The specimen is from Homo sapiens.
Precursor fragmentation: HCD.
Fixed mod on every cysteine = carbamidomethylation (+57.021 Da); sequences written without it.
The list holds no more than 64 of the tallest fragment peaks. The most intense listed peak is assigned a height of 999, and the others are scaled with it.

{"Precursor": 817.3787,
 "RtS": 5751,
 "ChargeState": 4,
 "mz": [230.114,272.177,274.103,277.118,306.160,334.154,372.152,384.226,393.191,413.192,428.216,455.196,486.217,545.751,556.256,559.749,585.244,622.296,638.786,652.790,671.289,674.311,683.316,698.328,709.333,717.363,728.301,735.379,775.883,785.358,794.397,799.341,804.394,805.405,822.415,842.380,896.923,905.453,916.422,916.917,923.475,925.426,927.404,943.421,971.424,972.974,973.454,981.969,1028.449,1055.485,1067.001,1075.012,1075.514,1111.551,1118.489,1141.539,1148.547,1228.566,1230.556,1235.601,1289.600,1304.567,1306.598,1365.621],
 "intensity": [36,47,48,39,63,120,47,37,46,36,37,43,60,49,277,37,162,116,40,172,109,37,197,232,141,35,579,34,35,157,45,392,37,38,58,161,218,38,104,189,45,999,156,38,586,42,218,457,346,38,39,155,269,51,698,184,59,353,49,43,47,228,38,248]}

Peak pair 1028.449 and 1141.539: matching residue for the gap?
That is a gap of 113.090, so it matches leucine or isoleucine (L/I) (residue mass 113.084).

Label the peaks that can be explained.
925.426 is y17 2+ | 1118.489 is b11 | 971.424 is b10 | 728.301 is y6 | 981.969 is y18 2+ | 799.341 is y7 | 1228.566 is y11 | 1028.449 is y9 | 556.256 is y4 | 1075.514 is y19 2+ M+1 | 1365.621 is y12 | 698.328 is b7 | 1304.567 is b12 | 896.923 is y16 2+ | 973.454 is y18-NH3 2+ | 683.316 is y12 2+ | 916.917 is y17-NH3 2+ | 1141.539 is y10 | 652.790 is b12 2+ | 585.244 is b6 | 842.380 is b9 | 785.358 is b8 | 927.404 is y8 | 1075.012 is y19 2+ | 709.333 is b13 2+ | 334.154 is int. FW | 671.289 is y5 | 916.422 is y17-H2O 2+ | 306.160 is y2 | 486.217 is b10 2+ | 1148.547 is y20 2+ | 274.103 is int. SGE | 372.152 is int. GNEA | 1289.600 is b25-H2O 2+ | 393.191 is y3 | 455.196 is y8-H2O 2+ | 972.974 is y18-H2O 2+ | 277.118 is int. EF | 559.749 is b11 2+ | 428.216 is int. NEAL | 674.311 is y12-H2O 2+ | 413.192 is b4 | 230.114 is int. TQ

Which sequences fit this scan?
AHGFGN(deam)ISGEFWLGNEALHSLTQAGDYSMR (confident, 99%)

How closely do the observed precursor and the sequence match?
Since the calculated m/z is 817.3795, the error works out to -0.9 ppm.

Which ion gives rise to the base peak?
Peak at m/z 925.426, assigned y17 2+: the last 17 residues (GNEALHSLTQAGDYSMR), charge 2+.

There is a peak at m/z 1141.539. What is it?
The ion y10 gives the peak at m/z 1141.539; it corresponds to the last 10 residues (LTQAGDYSMR), charge 1+.

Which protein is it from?
Tenascin-X (TNXB, P22105), residues 4090 to 4119.